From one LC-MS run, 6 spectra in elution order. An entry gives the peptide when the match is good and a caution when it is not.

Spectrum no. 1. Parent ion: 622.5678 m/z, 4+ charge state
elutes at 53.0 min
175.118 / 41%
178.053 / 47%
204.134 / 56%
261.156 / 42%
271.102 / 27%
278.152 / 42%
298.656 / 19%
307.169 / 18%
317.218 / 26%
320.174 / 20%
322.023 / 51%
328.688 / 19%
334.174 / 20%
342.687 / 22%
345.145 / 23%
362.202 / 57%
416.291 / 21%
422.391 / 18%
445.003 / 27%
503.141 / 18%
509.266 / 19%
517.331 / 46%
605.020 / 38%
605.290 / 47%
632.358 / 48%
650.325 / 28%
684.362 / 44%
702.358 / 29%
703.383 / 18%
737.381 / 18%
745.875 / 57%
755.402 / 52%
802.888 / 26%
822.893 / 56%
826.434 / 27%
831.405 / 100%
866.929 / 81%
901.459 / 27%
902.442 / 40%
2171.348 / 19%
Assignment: LKDQQAAAGNSSQDNKQAN(deam)TVLGK (prob. 95%)
Share of listed intensity explained: 55%
Precursor neutral mass: 2486.242 Da
Stretches of unproven order: L1-Q5, S12-A18, G23-K24
Peak identities:
204.13,y2
298.66,b5-NH3 2+
307.17,b5 2+
317.22,y3
334.17,b6-NH3 2+
342.69,b6 2+
416.29,y4
517.33,y5
632.36,y6
684.36,b6
702.36,y13 2+
745.88,y14 2+
755.40,b7
802.89,y15 2+
822.89,y16-NH3 2+
826.43,b8
831.41,y16 2+
866.93,y17 2+
902.44,y18 2+

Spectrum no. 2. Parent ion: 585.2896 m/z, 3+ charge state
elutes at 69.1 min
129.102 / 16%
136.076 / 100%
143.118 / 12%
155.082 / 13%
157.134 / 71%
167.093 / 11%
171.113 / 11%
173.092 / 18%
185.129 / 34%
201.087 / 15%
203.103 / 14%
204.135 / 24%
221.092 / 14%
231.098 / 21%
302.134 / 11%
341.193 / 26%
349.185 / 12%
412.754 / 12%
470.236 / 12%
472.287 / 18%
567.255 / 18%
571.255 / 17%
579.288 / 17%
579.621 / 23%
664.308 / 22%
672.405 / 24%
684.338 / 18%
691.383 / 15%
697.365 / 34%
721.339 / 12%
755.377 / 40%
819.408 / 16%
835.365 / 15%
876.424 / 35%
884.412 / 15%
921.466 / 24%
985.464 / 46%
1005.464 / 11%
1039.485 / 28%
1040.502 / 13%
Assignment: EALLHTD(cam)GYINEHGK (prob. 40%); alternatively EALLH(cam)TDGYINEHGK (prob. 30%); alternatively none of these (prob. 30%)
The site of the modification is ambiguous.
Precursor neutral mass: 1752.847 Da
Peak identities (first sequence):
129.10,y1-H2O
136.08,immonium Y
157.13,int(AL-CO)
173.09,a2
185.13,int(AL)
201.09,b2
204.14,y2
221.09,int(GY)
341.19,y3
349.19,y6 2+
470.24,y4
567.26,y5-NH3
579.29,precursor-H2O 3+
579.62,precursor-H2O 3+ M+1
664.31,y11 2+
697.37,y6
819.41,b7-H2O
876.42,b8-H2O
1039.49,b9-H2O

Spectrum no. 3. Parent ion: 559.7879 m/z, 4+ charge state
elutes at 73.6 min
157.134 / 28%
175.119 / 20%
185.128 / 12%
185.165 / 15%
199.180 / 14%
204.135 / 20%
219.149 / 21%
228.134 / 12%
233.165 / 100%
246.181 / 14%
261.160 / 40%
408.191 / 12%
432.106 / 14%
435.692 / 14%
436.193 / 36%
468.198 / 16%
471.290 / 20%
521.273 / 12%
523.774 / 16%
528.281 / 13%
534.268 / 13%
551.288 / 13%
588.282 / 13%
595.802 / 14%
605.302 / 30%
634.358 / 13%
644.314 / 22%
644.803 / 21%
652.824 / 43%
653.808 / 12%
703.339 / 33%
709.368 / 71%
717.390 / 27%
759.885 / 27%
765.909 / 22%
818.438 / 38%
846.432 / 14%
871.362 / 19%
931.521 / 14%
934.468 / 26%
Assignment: unknown
Precursor neutral mass: 2235.122 Da

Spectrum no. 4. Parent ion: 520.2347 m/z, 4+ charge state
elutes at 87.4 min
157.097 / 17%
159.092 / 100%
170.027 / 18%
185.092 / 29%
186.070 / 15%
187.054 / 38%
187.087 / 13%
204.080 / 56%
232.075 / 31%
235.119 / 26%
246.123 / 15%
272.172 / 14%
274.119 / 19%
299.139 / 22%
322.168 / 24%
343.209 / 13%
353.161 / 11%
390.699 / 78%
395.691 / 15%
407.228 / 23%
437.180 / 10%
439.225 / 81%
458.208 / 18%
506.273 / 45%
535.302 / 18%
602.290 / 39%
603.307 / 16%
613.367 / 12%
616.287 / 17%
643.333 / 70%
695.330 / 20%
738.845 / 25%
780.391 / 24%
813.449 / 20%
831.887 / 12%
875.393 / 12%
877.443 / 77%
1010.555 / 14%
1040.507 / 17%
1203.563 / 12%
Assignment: GC(pam)PSWSWYYPHHYAPR (prob. 75%); alternatively none of these (prob. 25%)
Precursor neutral mass: 2076.910 Da
Peak identities:
157.10,int(PS-CO)
159.09,immonium W
185.09,int(PS)
204.08,a2
232.08,b2
235.12,int(PH)
246.12,int(SW-CO)
272.17,y2
274.12,int(SW)
322.17,y5 2+
343.21,y3
390.70,y6 2+
437.18,int(SWY)
439.23,y7 2+
506.27,y4
602.29,y9 2+
616.29,y14 3+
643.33,y5
695.33,y10 2+
738.85,y11 2+
780.39,y6
831.89,y12 2+
875.39,y13 2+
877.44,y7
1040.51,y8
1203.56,y9

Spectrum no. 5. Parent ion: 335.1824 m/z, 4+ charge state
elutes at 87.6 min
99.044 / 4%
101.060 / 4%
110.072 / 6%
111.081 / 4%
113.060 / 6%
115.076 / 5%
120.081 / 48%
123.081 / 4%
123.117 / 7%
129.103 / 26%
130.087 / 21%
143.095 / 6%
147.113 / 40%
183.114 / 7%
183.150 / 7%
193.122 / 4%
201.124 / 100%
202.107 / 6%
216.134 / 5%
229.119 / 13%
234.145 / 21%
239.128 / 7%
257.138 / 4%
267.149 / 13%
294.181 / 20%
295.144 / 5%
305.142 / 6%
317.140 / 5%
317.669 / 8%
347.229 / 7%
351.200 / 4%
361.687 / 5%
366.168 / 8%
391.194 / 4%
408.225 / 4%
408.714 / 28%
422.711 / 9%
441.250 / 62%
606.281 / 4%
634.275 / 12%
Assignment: N(deam)MHLHPLFLSK (prob. 95%)
Share of listed intensity explained: 37%
Precursor neutral mass: 1336.700 Da
Stretches of unproven order: N1-H5
Peak identities:
110.07,immonium H
120.08,immonium F
129.10,y1-H2O
130.09,y1-NH3
147.11,y1
216.13,y2-H2O
234.15,y2
347.23,y3
366.17,b6 2+
422.71,b7 2+
606.28,a5
634.28,b5

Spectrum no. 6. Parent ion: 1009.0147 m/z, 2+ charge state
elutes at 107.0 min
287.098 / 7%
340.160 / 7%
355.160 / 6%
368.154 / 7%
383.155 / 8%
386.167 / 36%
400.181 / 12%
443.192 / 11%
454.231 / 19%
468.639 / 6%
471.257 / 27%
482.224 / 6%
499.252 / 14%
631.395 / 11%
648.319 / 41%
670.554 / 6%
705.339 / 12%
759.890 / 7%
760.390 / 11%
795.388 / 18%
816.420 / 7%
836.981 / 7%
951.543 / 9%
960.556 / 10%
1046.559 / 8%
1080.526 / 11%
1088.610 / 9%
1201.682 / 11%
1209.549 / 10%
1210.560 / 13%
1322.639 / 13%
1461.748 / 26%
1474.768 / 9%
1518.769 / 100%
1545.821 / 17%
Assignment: VGNDIPVLED(cam)LFPDTSTK (prob. 35%); alternatively none of these (prob. 65%)
Precursor neutral mass: 2016.015 Da
Peak identities:
287.10,int(GND)
368.15,b4-H2O
386.17,b4
400.18,int(GNDI)
471.26,a5
482.22,b5-NH3
499.25,b5
648.32,y6
759.89,y13 2+
760.39,y13 2+ M+1
795.39,y7
816.42,y14 2+
1080.53,y9
1209.55,y10
1210.56,y10 M+1
1322.64,y11
1518.77,y13

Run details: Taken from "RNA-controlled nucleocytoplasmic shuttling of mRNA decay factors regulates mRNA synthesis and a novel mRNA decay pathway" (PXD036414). Origin (species): Saccharomyces cerevisiae. FLAG-tagged Xrn1 interactome affinity purified from yeast, separated by SDS-PAGE, in-gel trypsin digestion, LC-MS/MS on Q Exactive. The sample: treatment: anti-FLAG pull-down (bait Xrn1-FLAG); extract: SDS-PAGE in-gel tryptic digest. Digest: trypsin. The measurements used Q Exactive as the mass spectrometer and HCD for fragmentation.